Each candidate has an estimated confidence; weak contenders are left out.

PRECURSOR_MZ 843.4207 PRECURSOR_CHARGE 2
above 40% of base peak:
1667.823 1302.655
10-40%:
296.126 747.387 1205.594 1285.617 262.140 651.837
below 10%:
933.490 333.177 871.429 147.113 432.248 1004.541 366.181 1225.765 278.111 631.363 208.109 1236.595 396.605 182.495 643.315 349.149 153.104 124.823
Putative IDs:
- QPSAPSNASVSEVVADK: 0.99
Monoisotopic mass: 1684.8268 Da; Precursor mass error: +0.0 ppm; Share of listed intensity explained: 59%; Bonds covered: 9 of 16; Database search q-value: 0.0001; Neutral mass: 1684.827 Da
Matched peaks: 147.113 y1 | 208.109 b2-H2O | 262.140 y2 | 296.126 b3-NH3 | 333.177 y3 | 366.181 b4-H2O | 432.248 y4 | 643.315 y13-NH3^2+ | 651.837 y13^2+ | 747.387 y7 | 933.490 y9 | 1004.541 y10 | 1205.594 y12 | 1236.595 b13-H2O | 1285.617 y13-NH3 | 1302.655 y13

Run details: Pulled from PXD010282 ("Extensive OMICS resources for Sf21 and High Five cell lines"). Species in the dataset: Spodoptera frugiperda and Trichoplusia ni. Sample conditions: strain: High Five; material: cells; extract: tryptic peptides, high pH reversed-phase prefractionated; method: MaxQuant Andromeda peak list, HCD FTMS. The protease here was trypsin. Fragment m/z values are singly charged equivalents where a charge could be assigned, and as recorded otherwise.